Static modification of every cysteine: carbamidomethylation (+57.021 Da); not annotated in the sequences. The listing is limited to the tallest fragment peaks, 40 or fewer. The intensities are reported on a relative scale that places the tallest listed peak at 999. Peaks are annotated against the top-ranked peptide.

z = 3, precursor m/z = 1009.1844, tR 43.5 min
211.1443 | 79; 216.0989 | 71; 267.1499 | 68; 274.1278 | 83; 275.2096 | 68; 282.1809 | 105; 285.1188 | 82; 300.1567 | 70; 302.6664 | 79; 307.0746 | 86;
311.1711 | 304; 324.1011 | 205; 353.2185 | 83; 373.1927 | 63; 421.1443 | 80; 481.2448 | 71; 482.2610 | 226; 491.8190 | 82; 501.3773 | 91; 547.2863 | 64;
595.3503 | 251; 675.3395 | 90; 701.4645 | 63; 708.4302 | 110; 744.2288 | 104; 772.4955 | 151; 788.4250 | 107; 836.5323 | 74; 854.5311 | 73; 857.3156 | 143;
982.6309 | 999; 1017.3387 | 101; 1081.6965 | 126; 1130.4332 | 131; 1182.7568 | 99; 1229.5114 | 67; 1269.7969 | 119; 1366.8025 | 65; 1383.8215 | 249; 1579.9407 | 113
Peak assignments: 982.6309 is y9, 311.1711 is NPV internal, 595.3503 is PIAAEI internal, 1383.8215 is y13, 482.2610 is PIAAE internal, 324.1011 is b2, 772.4955 is y7, 857.3156 is b7, 1130.4332 is b9, 1081.6965 is y10, 1269.7969 is y12, 1579.9407 is y15, 282.1809 is PIA internal, 744.2288 is b6, 1017.3387 is b8, 1182.7568 is y11, 501.3773 is y4, 353.2185 is PIAA internal, 491.8190 is y9++, 211.1443 is PI internal, 216.0989 is TN internal, 275.2096 is y2, 1229.5114 is b10, 1366.8025 is y13-NH3, 701.4645 is y6, 373.1927 is CIV internal
Putative peptide: YCSDAM[+15.9949]ICIVTNPVNSTVPIAAEILKK via the M+2 peak [firm]
Formula: C131H219N33O42S3 | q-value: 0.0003 | Observed mass: 3024.531 Da (M+2 peak)

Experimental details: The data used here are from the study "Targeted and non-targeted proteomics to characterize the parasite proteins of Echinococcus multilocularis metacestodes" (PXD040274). In terms of species, the sample is from Echinococcus multilocularis. Conditions of this sample: material: metacestode vesicle tissue; method: nanoLC C18, Q Exactive, data-dependent label-free. The digest was prepared with trypsin. These are HCD spectra.